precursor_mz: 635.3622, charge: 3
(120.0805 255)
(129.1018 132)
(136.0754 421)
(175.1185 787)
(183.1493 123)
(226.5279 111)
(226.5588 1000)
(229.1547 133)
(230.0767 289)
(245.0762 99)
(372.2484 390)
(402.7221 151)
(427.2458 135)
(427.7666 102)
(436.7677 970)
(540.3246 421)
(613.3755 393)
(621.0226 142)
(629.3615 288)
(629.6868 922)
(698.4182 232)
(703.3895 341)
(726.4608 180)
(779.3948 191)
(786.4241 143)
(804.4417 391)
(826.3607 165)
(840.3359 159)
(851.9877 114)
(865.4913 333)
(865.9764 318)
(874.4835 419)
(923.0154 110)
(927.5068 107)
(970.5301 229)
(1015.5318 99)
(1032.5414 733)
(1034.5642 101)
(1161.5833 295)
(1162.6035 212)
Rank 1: RAQAIYTIDELSVLRR
Assignment confidence: confident
PTMs: none
Theoretical neutral mass: 1903.0639 Da
Backbone bonds with an ion: 8 of 15
Protein: 4Fe-4S dicluster domain-containing protein (CBS1_09600, A0ABX5QU33)
Species: Fervidobacterium changbaicum
Measured neutral mass: 1903.065 Da
Peak annotations: 136.0754 [Y immonium]; 175.1185 [y1]; 245.0762 [internal-DE]; 372.2484 [y6 2+]; 402.7221 [b7 2+]; 427.2458 [b4]; 427.7666 [y7-H2O 2+]; 436.7677 [y7 2+]; 540.3246 [b5]; 613.3755 [y5-NH3]; 629.3615 [parent-H2O 3+]; 629.6868 [parent-NH3 3+]; 703.3895 [b6]; 726.4608 [y6-NH3]; 786.4241 [b7-H2O]; 804.4417 [b7]; 865.4913 [b15 2+]; 865.9764 [y15-NH3 2+]; 874.4835 [y15 2+]; 970.5301 [y8-NH3]; 1015.5318 [b9-NH3]; 1032.5414 [b9]; 1161.5833 [b10]

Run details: The sample analysed here came from Fervidobacterium changbaicum. Conditions of this sample: strain: CBS-1; genome: CP026721. Digestion enzyme: trypsin. Acquired on Orbitrap Exploris 480.